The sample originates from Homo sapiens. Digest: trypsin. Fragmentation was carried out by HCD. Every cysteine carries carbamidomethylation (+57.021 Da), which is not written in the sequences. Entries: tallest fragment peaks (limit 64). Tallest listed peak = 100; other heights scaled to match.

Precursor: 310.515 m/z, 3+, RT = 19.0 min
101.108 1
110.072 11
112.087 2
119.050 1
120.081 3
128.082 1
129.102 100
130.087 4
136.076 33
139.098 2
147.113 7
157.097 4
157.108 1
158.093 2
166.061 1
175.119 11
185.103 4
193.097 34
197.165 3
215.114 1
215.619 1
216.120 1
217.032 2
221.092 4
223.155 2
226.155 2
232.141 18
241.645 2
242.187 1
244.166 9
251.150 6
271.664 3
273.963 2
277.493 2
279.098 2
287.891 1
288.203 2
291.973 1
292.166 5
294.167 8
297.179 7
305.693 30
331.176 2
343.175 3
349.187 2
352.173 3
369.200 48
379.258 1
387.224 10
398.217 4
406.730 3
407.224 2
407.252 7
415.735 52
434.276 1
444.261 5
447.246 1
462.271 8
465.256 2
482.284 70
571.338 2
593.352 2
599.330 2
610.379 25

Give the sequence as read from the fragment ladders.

In neutral form, the 3+ precursor at m/z 310.515 has a mass of 928.523 Da.

Starting from water plus a proton (19.018), the y series reads from the C-terminus:
y1 175.119: +156.101 = R
y2 232.141: +57.022 = G
y3 369.200: +137.059 = H
y4 482.284: +113.084 = L/I
y5 610.379: +128.095 = K
Remainder from the last y ion to MH+: 319.15 = a gap consistent with R + Y

Combined: {319.15}KLHGR. These steps give only the mass of each gap. Read L as L or I.

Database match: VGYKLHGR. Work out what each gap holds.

319.15 Da is VGY, whose residues add up to 319.153.
Whole peptide: calculated 928.524 Da, measured 928.523.

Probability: 99%
Fragment assignments: imm(K) at 101.108, imm(H) at 110.072, imm(R-NH3) at 112.087, a(2) at 129.102, imm(Y) at 136.076, b(2) at 157.097, y(1)-H2O at 157.108, y(1)-NH3 at 158.093, y(1) at 175.119, y(3)++ at 185.103, internal GY-CO at 193.097, y(2)-NH3 at 215.114, b(4)-NH3++ at 216.120, internal GY at 221.092, internal LH-CO at 223.155, y(2) at 232.141, y(4)++ at 241.645, internal KL at 242.187, internal LH at 251.150, y(7)+++ at 277.493, a(3) at 292.166, y(5)-NH3++ at 297.179, y(5)++ at 305.693, internal GYK at 349.187, y(3)-NH3 at 352.173, y(3) at 369.200, y(6)++ at 387.224, y(7)-NH3++ at 407.224, y(7)++ at 415.735, internal GYKL at 462.271, y(4)-NH3 at 465.256, y(4) at 482.284, y(5)-NH3 at 593.352, y(5) at 610.379